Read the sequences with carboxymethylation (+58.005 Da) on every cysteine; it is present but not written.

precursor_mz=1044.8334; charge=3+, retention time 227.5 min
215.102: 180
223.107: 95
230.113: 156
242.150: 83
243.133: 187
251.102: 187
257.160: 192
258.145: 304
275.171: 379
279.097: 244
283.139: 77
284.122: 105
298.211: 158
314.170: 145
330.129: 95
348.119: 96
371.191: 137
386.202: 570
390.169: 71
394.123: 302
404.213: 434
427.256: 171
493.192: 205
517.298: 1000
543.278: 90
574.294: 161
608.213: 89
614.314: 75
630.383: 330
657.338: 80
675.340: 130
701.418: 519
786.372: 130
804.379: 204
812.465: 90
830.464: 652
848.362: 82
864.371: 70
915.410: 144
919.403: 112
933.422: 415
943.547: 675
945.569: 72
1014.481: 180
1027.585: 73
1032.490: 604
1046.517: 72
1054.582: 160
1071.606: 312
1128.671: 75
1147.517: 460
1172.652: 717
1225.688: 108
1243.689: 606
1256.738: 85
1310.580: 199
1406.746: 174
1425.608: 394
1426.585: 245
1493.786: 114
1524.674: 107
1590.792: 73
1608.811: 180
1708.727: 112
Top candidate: ALLEM[Oxidation]TEEVDYDVDSYATQLEAILEQK
Certainty: almost certain
Other contenders: nothing close
PTMs: oxidation on M5; Molecular formula: C136H214N30O52S; Monoisotopic mass: 3131.4744 Da; Error: +1.3 ppm; Share of listed intensity explained: 89%; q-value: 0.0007; Neutral mass: 3131.478 Da; Order not fixed by the main ion series: A1-L3, Q26-K27
What each peak is: {"y4+": 517.30, "y10+": 1172.65, "y8+": 943.55, "y7+": 830.46, "y11+": 1243.69, "b9+": 1032.49, "y3-H2O+": 386.20, "y6+": 701.42, "b10+": 1147.52, "y3+": 404.21, "b8+": 933.42, "b12+": 1425.61, "y2+": 275.17, "y5+": 630.38, "y9+": 1071.61, "y2-NH3+": 258.15, "DYD internal": 394.12, "DY internal": 279.10, "VDYD internal": 493.19, "b7+": 804.38, "b11+": 1310.58, "y2-H2O+": 257.16, "SY internal": 251.10, "LE internal": 243.13, "VD internal": 215.10, "y14+": 1608.81, "b9-H2O+": 1014.48, "y12+": 1406.75, "b4+": 427.26, "b5+": 574.29, "y9-NH3+": 1054.58, "b3+": 298.21, "TQ internal": 230.11, "LEA internal": 314.17, "b8-H2O+": 915.41, "QLE internal": 371.19, "b7-H2O+": 786.37, "b6+": 675.34, "y13+": 1493.79, "b15-H2O+": 1708.73, "y11-H2O+": 1225.69, "b13+": 1524.67, "DVD internal": 330.13, "SY-CO internal": 223.11, "QL internal": 242.15, "y14-H2O+": 1590.79, "LEM[Oxidation] internal": 390.17}

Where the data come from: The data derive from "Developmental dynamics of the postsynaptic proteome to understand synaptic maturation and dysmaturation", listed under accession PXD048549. Organisms in this study: Callithrix jacchus and Mus musculus. Proteins were subjected to digestion with trypsin. The spectra come from Q Exactive HF-X, and fragmentation was by HCD.